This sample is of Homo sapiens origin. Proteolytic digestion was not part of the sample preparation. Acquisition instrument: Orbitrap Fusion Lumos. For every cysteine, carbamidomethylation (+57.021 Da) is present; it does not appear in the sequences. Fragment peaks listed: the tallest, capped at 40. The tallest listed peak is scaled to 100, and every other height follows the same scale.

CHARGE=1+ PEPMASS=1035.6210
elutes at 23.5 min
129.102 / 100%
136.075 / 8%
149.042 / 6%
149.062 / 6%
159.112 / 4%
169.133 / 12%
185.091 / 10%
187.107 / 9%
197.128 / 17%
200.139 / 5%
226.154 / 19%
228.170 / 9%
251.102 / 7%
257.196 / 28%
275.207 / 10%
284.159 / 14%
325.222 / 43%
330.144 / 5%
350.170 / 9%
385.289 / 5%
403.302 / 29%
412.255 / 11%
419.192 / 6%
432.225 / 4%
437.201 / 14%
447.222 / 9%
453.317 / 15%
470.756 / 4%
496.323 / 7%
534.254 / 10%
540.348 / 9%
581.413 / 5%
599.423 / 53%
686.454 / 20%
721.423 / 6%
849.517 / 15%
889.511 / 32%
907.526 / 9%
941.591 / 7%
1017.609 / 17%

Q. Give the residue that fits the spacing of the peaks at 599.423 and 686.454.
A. The two peaks differ by 87.031; this matches serine (S), residue mass 87.032.

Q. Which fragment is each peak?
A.
275.207: y2 +KK
403.302: y3 +K
599.423: y5 +PV
686.454: y6 +S
849.517: y7 +Y
187.107: b2 +SV
350.170: b3 +Y
437.201: b4 +S
534.254: b5 +P
889.511: b8 +VKK
129.102: y1-H2O
257.196: y2-H2O
385.289: y3-H2O
419.192: b4-H2O
159.112: a2
1017.609: precursor-H2O
284.159: internal-SPV
325.222: internal-PVK
412.255: internal-SPVK
447.222: internal-VYSP
453.317: internal-PVKK
136.075: imm. Y

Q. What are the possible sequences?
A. SVYSPVKKK [0.99]

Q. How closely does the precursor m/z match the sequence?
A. Theoretical m/z = 1035.6197, thus error = +1.2 ppm.

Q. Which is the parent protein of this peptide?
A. Nucleoporin NUP42 (NUP42, O15504), residues 136 to 144.